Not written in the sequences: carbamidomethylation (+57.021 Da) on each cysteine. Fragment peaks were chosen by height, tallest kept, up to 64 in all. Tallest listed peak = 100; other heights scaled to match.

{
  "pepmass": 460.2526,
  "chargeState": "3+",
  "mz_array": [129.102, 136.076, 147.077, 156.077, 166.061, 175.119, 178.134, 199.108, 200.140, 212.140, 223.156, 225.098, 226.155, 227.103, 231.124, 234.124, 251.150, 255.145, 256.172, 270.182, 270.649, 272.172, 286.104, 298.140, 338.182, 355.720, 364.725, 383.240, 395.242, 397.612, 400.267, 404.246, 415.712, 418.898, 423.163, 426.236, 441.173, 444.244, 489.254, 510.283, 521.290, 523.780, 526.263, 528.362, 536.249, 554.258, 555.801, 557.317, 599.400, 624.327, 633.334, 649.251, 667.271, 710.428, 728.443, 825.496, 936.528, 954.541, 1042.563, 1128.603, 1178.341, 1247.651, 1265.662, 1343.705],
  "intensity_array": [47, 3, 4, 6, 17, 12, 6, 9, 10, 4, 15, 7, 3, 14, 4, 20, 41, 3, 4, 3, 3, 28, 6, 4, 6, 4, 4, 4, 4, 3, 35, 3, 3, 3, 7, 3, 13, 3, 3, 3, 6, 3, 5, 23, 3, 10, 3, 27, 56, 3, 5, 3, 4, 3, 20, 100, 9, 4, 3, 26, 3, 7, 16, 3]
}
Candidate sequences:
  LHSSEPEAKKPR: 99%
PTMs: none
Chemical formula: C59H99N19O19
Calculated mass: 1377.7365 Da
Error: -0.4 ppm
Share of listed intensity explained: 72%
Protein: Cell division cycle protein 73 (cdc-73, Q9N5U5)
Position in protein: 121-132
Protein's organism: Caenorhabditis elegans
Termini: one end was not made by the enzyme
Order taken from the database: none
Identified fragments: y1 +R (175.119), y2 +P (272.172), y3 +K (400.267), y4 +K (528.362), y5 +A (599.400), y6 +E (728.443), y6++ (364.725), y7 +P (825.496), y8 +E (954.541), y9++ +S (521.290), y10 +S (1128.603), y11 +H (1265.662), y11++ (633.334), b2 +LH (251.150), b3 +S (338.182), b5 +SE (554.258), y2-NH3 (255.145), y3-NH3 (383.240), y4-NH3++ (256.172), y6-H2O (710.428), y6-H2O++ (355.720), y7-H2O++ (404.246), y8-H2O (936.528), y10-H2O++ (555.801), y11-H2O (1247.651), y11-H2O++ (624.327), b5-H2O (536.249), a2 (223.156), a5 (526.263), internal EP-CO (199.108), internal AK (200.140), internal HS (225.098), internal KP (226.155), internal EP (227.103), internal PEA (298.140), internal PEAK (426.236), internal HSSE (441.173)

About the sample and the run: Derived from Caenorhabditis elegans. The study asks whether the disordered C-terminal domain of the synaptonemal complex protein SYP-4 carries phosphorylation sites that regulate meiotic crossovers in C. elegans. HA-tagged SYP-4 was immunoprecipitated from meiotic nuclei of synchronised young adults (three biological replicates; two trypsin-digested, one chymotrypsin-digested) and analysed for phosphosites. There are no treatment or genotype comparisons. Sample conditions: strain: syp-4::ha(ie29); gfp::cosa-1(meIs8); genotype: HA-tagged SYP-4, GFP-tagged COSA-1; material: meiotic nuclei from germline; time: young adult (48 hours after L1); medium: peptone-enriched nematode growth medium with E. coli OP50; treatment: bait: anti-HA antibody (SYP-4::HA); extract: anti-HA immunoprecipitation, in-gel digestion. The sample was digested using chymotrypsin.